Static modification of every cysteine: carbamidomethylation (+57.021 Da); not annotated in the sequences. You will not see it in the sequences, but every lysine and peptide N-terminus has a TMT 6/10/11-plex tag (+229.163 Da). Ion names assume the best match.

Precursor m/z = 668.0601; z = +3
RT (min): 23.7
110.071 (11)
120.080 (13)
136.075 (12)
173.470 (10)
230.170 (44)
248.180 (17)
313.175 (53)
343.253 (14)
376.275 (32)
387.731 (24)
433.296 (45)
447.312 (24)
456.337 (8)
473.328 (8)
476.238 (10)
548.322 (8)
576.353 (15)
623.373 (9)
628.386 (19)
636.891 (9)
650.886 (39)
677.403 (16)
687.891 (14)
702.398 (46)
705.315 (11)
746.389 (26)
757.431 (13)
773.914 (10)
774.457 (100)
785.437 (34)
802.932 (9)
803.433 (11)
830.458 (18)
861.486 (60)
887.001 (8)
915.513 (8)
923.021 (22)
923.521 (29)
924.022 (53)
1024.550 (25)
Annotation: 376.275 -> y1, 433.296 -> y2, 548.322 -> y3, 702.398 -> y5, 623.373 -> y7^2, 687.891 -> y8^2, 773.914 -> y10^2, 830.458 -> y11^2, 343.253 -> b1, 456.337 -> b2, 628.386 -> b4, 757.431 -> b5, 650.886 -> b7^2, 785.437 -> b10^2, 230.170 -> tag ion
Top candidate: ILGDEWKPGN[Deamidated]GK
Confidence: good
Competing matches: nothing close
PTMs: deamidation on N10; Molecular formula: C83[13C]12H151N18[15N]3O25; Theoretical neutral mass: 2001.1504 Da; Intensity explained: 38%; Backbone bonds with an ion: 8 of 11; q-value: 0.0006; Protein: RRM domain-containing protein (CTHT_0002050, G0RZ83); Location: 54-65; Stretches of unproven order: G3-D4, W6-K7, P8-G9

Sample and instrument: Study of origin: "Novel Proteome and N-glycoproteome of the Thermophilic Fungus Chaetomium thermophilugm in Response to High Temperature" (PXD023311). The origin of the sample is Thermochaetoides thermophila. The digesting enzyme was trypsin. Acquisition: HCD on Q Exactive Plus.